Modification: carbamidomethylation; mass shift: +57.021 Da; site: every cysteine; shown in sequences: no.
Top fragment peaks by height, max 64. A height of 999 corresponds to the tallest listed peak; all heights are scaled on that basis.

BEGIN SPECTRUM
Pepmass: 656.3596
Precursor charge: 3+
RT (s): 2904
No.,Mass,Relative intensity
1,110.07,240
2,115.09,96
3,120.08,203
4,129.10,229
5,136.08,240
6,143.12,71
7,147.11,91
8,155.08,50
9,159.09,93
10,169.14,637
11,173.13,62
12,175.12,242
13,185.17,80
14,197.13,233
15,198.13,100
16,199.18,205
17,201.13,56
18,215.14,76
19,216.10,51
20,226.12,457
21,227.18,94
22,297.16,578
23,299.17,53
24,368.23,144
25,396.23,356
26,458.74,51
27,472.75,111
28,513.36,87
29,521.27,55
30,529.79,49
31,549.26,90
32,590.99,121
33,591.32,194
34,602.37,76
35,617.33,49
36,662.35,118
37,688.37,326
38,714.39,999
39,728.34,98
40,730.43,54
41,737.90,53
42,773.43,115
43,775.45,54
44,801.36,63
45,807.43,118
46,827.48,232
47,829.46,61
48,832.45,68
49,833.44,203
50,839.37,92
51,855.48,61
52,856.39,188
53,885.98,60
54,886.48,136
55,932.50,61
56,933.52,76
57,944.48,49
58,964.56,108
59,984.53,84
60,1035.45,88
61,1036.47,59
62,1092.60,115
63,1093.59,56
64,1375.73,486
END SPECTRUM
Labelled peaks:
175.12: y1
617.33: y5
714.39: y6
827.48: y7
1092.60: y10
1375.73: y12
688.37: y12^2
737.90: y13^2
773.43: y14^2
885.98: y16^2
590.99: y16^3
197.13: b2
932.50: b9
832.45: b16^2
169.14: a2
198.13: PQ-CO internal
226.12: PQ internal
297.16: PQA internal
299.17: QAV internal
396.23: VPQA internal
549.26: PWGAH internal
662.35: PWGAHL internal
110.07: imm. H
159.09: imm. W
591.32: y16^3+i
Putative peptide: PVPQAVPWGAHLPLEAER
Confidence in the match: near certain, 99%
Modifications: none | Chemical formula: C91H139N25O24 | Monoisotopic mass: 1966.0425 Da | Intensity explained: 61% | Bond coverage: 11 of 17 | From protein: Phosphatidylinositol N-acetylglucosaminyltransferase subunit Q (PIGQ, Q9BRB3) | Protein positions: 539-556 | Observed mass: 1966.057 Da | Order not shown by the fragments: P1-V2, P3-Q4, P7-W8, A10-H11, L14-A16

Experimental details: Biological source: Homo sapiens. Digest: trypsin. MS/MS fragmentation: HCD.